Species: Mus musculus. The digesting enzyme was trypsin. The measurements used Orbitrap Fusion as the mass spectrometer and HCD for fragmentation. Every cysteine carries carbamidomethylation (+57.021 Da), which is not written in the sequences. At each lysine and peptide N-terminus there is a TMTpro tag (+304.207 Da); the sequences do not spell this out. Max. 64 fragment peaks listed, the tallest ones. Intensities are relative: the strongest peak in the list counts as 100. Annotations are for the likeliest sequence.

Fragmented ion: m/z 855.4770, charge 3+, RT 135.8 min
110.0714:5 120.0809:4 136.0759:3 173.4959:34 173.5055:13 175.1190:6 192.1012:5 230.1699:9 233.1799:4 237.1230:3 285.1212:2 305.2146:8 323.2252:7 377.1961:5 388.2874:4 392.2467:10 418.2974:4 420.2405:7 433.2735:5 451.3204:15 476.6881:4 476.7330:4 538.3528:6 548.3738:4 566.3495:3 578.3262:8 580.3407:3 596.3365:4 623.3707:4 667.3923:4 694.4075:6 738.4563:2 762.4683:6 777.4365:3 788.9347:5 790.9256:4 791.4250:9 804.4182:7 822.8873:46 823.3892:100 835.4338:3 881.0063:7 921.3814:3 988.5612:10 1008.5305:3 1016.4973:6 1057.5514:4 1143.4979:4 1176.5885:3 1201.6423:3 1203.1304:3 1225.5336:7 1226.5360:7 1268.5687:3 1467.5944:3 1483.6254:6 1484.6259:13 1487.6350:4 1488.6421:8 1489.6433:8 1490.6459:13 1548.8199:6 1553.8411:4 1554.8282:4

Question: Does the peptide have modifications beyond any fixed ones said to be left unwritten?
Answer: None to report.

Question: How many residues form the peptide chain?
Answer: Number of residues: 14.

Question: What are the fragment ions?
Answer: y1 +K 451.3204 | y2 +D 566.3495 | y4 +PV 762.4683 | y6 +PE 988.5612 | y10²⁺ 881.0063 | b1 +S 392.2467 | b2 +W 578.3262 | b4 +PE 804.4182 | b6 +PD 1016.4973 | b8²⁺ +QK 788.9347 | b13²⁺ 1057.5514 | tag ion 305.2146

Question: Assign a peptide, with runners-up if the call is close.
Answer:
1) SWPEPDQKPEPVDK, 0.99

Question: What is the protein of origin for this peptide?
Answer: Ubiquitin-like protein 7 (Ubl7, Q91W67), residues 93 to 106.

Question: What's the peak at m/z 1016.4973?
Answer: The ion at m/z 1016.4973 is b6, corresponding to the first 6 residues (SWPEPD), charge 1+.

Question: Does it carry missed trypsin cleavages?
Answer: No site was missed.

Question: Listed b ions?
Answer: b1, b2, b4, b6, b8 and b13.